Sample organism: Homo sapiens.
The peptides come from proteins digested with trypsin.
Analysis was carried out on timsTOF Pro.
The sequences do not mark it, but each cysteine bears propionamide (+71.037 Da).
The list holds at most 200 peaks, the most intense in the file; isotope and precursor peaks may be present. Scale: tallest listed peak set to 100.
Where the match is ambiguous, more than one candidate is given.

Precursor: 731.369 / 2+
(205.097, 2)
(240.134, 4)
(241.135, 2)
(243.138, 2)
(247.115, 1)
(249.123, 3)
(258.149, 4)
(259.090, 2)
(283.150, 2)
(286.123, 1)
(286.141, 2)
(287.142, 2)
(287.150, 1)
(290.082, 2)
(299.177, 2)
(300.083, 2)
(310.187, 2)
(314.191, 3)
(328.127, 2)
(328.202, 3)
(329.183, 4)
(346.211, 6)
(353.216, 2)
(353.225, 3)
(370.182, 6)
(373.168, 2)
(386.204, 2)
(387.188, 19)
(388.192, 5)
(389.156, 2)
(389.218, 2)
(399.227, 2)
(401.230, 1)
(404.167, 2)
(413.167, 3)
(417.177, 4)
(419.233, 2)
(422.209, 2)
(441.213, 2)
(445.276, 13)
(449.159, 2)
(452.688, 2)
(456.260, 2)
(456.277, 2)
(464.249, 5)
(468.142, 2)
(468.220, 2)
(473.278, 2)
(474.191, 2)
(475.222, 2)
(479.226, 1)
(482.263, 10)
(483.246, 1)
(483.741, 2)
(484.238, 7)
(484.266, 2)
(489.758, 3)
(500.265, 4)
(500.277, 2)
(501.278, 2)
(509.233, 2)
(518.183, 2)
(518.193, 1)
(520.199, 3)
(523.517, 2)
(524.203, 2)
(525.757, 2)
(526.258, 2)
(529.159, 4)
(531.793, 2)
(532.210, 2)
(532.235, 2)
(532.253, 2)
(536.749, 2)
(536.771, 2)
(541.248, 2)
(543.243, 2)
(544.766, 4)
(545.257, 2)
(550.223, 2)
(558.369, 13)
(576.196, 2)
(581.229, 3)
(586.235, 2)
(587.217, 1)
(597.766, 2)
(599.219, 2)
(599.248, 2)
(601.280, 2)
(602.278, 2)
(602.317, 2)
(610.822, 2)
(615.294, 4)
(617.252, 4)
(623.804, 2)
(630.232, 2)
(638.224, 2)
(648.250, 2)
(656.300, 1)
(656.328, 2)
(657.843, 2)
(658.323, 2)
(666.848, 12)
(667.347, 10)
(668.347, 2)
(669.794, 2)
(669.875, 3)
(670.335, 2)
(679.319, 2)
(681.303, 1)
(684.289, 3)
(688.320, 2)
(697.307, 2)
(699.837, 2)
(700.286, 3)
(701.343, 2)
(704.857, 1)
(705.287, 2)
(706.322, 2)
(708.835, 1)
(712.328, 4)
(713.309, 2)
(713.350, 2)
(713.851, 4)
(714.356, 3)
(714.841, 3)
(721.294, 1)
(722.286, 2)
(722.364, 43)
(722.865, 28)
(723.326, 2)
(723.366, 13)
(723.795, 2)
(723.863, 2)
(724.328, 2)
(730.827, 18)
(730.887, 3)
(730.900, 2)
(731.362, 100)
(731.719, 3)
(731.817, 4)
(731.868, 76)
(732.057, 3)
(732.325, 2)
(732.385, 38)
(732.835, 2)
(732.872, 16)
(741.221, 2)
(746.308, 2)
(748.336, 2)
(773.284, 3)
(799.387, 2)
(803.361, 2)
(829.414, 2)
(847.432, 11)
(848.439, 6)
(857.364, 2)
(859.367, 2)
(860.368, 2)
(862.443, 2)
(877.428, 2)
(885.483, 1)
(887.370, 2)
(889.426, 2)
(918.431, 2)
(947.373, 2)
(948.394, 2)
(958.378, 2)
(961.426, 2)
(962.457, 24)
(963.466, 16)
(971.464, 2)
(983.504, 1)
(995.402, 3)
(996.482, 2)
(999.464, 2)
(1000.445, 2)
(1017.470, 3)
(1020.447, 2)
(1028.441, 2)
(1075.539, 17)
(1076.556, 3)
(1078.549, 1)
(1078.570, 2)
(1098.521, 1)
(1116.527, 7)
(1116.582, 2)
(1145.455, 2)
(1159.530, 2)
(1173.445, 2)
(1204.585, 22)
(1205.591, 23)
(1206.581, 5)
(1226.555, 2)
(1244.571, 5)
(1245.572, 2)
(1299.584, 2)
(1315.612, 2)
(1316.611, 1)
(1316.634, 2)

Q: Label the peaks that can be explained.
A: 346.211 [y3 +QAK], 445.276 [y4 +V], 558.369 [y5 +L], 847.432 [y7 +DC], 962.457 [y8 +D], 1075.539 [y9 +I], 1204.585 [y10 +E], 666.848 [y11++ +K], 258.149 [b2 +EK], 387.188 [b3 +E], 500.265 [b4 +I], 615.294 [b5 +D], 452.688 [b7++ +DC], 1017.470 [b8 +L], 509.233 [b8++], 1116.527 [b9 +V], 1244.571 [b10 +Q], 1315.612 [b11 +A], 658.323 [b11++], 329.183 [y3-NH3], 829.414 [y7-H2O], 657.843 [y11-H2O++], 240.134 [b2-H2O], 482.263 [b4-H2O], 483.246 [b4-NH3], 712.328 [b6-H2O], 713.309 [b6-NH3], 999.464 [b8-H2O], 1000.445 [b8-NH3], 1098.521 [b9-H2O], 1226.555 [b10-H2O], 722.364 [parent-H2O++], 731.362 [parent++], 290.082 [int. DC], 518.193 [int. IDDC], 388.192 [b3 M+1], 667.347 [y11++ M+1], 722.865 [parent-H2O++ M+1], 723.366 [parent-H2O++ M+2], 723.863 [parent-H2O++ M+3], 731.868 [parent++ M+1], 848.439 [y7 M+1], 963.466 [y8 M+1], 1205.591 [y10 M+1], 1245.572 [b10 M+1], 1316.611 [b11 M+1]

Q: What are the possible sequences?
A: EKEIDDCLVQAK
Assignment confidence: very high

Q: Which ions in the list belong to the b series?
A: b2, b3, b4, b5, b7, b8, b9, b10 and b11.

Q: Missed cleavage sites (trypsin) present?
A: After K2; 1 in total.